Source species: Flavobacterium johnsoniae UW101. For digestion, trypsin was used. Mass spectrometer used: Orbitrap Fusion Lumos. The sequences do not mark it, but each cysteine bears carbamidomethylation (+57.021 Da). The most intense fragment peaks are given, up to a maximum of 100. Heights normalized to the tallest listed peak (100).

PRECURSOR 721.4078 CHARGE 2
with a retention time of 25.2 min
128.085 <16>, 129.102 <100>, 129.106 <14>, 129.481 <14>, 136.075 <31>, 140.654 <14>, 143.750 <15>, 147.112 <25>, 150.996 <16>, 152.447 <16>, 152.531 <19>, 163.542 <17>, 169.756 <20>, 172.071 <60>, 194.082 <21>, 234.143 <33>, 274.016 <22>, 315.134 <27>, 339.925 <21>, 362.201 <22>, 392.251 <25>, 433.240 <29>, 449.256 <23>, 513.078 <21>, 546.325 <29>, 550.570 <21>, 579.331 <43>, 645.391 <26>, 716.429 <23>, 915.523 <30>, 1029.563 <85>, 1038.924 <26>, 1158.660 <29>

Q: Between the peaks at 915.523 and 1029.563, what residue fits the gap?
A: A gap of 114.040 fits asparagine (N), residue mass 114.043.

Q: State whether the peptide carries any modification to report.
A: No modification to report.

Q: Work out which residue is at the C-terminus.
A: Lysine [K].

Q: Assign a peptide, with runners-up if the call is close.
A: GNIKNAQAVLAQSK
Conf.: 0.99

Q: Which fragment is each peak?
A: 129.102: y1-H2O; 1029.563: y10; 172.071: b2; 579.331: y11^2; 234.143: y2; 915.523: y9; 546.325: y5; 433.240: y4; 645.391: y6; 147.112: y1; 716.429: y7; 449.256: y9-H2O^2; 362.201: y3

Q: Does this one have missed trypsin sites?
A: n = 1; after K4.

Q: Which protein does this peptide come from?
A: Outer membrane efflux protein (Fjoh_2733, A5FGB1), residues 305 to 318.

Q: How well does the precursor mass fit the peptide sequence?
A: m/z (calc) = 721.4097; error = -2.7 ppm.

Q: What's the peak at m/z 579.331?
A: m/z 579.331 is assigned as y11^2, that is, the last 11 residues (KNAQAVLAQSK), charge 2+.